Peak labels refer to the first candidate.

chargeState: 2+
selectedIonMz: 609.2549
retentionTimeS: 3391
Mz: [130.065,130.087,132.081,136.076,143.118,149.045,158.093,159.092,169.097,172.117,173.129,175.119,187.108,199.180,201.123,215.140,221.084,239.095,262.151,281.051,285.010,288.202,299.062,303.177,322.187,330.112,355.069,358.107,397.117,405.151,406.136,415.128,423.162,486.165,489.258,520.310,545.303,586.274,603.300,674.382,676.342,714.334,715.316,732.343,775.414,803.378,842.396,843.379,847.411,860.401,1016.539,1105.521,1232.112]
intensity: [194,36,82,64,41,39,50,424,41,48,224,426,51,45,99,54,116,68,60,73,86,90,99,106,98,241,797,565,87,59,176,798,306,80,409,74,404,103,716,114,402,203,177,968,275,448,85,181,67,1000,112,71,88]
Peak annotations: 175.119 is y1 +R, 303.177 is y2 +Q, 489.258 is y3 +W, 603.300 is y4 +N, 732.343 is y5 +E, 803.378 is y6 +A, 860.401 is y7 +G, 358.107 is b3 +C[+39.9949]DV, 415.128 is b4 +G, 486.165 is b5 +A, 158.093 is y1-NH3, 586.274 is y4-NH3, 714.334 is y5-H2O, 715.316 is y5-NH3, 842.396 is y7-H2O, 843.379 is y7-NH3, 397.117 is b4-H2O, 330.112 is a3, 159.092 is W immonium
Hits:
1. C[+39.9949]DVGAENWQR: likely
Observed mass: 1216.495 Da

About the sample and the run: In terms of species, the sample is from Mus musculus. Conditions of this sample: material: soleus muscle fiber sarcoplasm, laser-microdissected; extract: tryptic digest. Proteins were subjected to digestion with trypsin. MS used: Q Exactive.